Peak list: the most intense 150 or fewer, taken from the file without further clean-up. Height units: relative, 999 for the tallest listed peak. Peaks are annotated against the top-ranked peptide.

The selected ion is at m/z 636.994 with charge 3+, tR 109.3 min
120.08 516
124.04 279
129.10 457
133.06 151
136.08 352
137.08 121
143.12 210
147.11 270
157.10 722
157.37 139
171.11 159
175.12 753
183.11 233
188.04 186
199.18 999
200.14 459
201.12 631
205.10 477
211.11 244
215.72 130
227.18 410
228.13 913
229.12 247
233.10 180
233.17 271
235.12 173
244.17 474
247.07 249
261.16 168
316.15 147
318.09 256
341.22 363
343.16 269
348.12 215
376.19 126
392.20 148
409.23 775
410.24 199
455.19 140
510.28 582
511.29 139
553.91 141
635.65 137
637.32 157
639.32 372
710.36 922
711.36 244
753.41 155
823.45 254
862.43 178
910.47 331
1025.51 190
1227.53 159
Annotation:
175.12	y1
409.23	y3
510.28	y4
639.32	y5
710.36	y6
823.45	y7
910.47	y8
1025.51	y9
227.18	b2
341.22	b3
392.20	y3-17
199.18	a2
316.15	DLS internal
318.09	SDD internal
343.16	NLD internal
410.24	y3 iso1
511.29	y4 iso1
711.36	y6 iso1
Top candidate: LLNLDLSDDSLAETPHR (confident, 99%)
Molecular formula: C81H133N23O30 | Calculated monoisotopic mass: 1907.9589 Da | Intensity explained: 43% | Backbone bonds with an ion: 10 of 16 | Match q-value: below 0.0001 | Protein: GTP cyclohydrolase 1 (folE, B4ESX9) | Location: 49-65 | Order not shown by the fragments: L4-D8, P15-H16

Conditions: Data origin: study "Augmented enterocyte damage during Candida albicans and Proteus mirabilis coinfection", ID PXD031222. Organisms in this study: Candida albicans and Proteus mirabilis HI4320. Experimental condition: strain: HI4320; medium: KBM cell culture medium; treatment: none (unconditioned medium); time: 5 h. enzyme=trypsin. Mass spectrometer used: Q Exactive HF.